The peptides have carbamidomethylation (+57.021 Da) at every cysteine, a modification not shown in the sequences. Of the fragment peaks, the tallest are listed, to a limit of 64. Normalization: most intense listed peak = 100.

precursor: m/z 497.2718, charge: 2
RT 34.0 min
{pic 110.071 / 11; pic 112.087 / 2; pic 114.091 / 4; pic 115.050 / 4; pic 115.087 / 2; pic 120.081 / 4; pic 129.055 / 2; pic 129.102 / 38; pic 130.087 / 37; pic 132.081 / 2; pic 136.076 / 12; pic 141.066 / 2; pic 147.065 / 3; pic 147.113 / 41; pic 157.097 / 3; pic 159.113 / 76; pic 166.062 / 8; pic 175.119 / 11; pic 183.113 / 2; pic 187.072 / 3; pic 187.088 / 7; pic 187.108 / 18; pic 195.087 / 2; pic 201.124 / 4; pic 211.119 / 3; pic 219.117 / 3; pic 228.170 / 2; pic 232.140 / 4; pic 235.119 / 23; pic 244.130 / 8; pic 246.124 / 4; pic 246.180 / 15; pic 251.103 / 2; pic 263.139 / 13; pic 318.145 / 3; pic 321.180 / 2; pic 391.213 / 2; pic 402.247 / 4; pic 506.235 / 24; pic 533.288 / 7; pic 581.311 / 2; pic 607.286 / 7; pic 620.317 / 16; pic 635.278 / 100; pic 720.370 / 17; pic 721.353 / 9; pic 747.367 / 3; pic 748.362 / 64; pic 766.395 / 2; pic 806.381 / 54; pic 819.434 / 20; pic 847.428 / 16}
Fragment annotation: 147.113 is y1 | 246.180 is y2 | 766.395 is y6 | 391.213 is b3 | 506.235 is b4 | 635.278 is b5 | 318.145 is b5^2 | 748.362 is b6 | 847.428 is b7 | 129.102 is y1-18 | 130.087 is y1-17 | 228.170 is y2-18 | 211.119 is b2-17 | 607.286 is a5 | 720.370 is a6 | 819.434 is a7 | 112.087 is immonium R-17 | 136.076 is immonium Y
Candidates:
- ARYDEIVK | 99%
Modifications: none
Formula: C44H72N12O14
Calculated monoisotopic mass: 992.5291 Da
Error: -0.0 ppm
Intensity explained: 56%
Likely also present: SVGESMAVGR (2+), giving 175.119 is y1 | 187.108 is b2 | 232.140 is y2 | 244.130 is b3 | 402.247 is y4 | 533.288 is y5 | 620.317 is y6 | 806.381 is y8

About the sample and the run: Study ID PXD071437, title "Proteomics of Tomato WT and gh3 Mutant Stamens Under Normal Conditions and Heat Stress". The sample analysed here came from Solanum lycopersicum. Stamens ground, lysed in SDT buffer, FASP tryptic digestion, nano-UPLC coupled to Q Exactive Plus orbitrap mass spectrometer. Recorded for this sample: strain: Micro-Tom; material: stamens from 10 mm floral buds. enzyme=trypsin.